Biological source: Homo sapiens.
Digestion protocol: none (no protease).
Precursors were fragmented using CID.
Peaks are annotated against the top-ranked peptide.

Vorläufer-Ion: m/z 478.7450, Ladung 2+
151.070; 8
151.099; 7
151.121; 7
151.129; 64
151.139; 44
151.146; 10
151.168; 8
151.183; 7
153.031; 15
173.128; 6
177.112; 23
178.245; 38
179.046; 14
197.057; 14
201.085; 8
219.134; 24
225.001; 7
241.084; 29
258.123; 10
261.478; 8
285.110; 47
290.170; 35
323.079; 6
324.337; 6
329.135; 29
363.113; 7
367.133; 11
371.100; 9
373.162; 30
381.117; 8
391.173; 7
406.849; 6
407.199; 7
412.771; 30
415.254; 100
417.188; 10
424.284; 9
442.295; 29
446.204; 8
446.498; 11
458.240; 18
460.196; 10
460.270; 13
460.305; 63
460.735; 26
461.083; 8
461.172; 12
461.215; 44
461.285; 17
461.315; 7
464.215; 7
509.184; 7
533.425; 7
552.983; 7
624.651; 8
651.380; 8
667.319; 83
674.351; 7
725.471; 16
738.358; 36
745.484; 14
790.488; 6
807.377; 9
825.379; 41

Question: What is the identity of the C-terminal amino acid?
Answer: Leucine or isoleucine, i.e. L/I.

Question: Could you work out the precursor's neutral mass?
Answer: The calculation (m/z − 1.00728) × 2 returns 955.475 Da.

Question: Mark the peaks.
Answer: 219.134 y2; 290.170 y3; 674.351 y6; 667.319 b6; 738.358 b7; 825.379 b8; 458.240 y4-H2O; 464.215 b5-NH3; 807.377 b8-H2O; 446.204 internal TWAS

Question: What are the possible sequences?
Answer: APNPTWASL (95%)